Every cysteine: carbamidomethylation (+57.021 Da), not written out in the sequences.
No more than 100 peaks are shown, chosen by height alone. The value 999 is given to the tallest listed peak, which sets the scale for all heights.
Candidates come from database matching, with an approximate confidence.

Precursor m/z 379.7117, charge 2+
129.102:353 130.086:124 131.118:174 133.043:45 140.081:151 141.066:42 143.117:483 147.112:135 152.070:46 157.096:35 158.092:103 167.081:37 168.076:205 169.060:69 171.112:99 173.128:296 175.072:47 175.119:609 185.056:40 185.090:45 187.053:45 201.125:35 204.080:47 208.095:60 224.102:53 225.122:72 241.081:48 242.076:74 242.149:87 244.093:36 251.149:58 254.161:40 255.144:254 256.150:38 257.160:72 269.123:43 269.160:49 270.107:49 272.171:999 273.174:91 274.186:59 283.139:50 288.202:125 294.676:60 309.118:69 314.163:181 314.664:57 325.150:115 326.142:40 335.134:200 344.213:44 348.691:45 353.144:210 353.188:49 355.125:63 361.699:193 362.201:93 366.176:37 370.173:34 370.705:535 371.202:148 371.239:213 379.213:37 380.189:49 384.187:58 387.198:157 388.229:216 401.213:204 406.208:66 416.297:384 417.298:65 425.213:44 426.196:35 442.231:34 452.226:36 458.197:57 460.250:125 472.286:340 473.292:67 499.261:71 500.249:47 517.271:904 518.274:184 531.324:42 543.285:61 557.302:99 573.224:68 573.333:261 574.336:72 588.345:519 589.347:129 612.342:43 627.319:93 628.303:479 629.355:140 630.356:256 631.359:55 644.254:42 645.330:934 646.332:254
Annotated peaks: y1 +R (175.119), y2 +P (272.171), y3 +V (371.239), y4 +T (472.286), y5 +T (573.333), y6 +G (630.356), y2-18 (254.161), y2-17 (255.144), y6-18 (612.342), b2-18 (168.076), b2-17 (169.060), b3-18 (269.123), b3-17 (270.107), b4-18 (370.173), a2 (158.092), p-18^2 (370.705), y2-17+i (256.150), y2+i (273.174), y4+i (473.292), y5+i (574.336), y6+i (631.359)
Best match: QGTTVPR
P(correct): 0.99
Alternative assignments: none
Elemental formula: C31H55N11O11 | Theoretical neutral mass: 757.4083 Da | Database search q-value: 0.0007 | Protein match: Vasorin (VASN, Q6EMK4) | Location: 42-48 | Species: Homo sapiens | Neutral mass: 757.409 Da

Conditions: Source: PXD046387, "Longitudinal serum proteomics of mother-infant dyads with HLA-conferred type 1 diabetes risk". The sample was obtained from Homo sapiens. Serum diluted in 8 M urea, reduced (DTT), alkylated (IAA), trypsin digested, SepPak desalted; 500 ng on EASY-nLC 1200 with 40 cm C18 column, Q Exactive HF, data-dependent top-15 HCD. Recorded for this sample: material: cord blood serum; clinical group: HLA-conferred type 1 diabetes risk; time: birth. The sample was digested using trypsin. MS/MS on Q Exactive HF, fragmentation by HCD.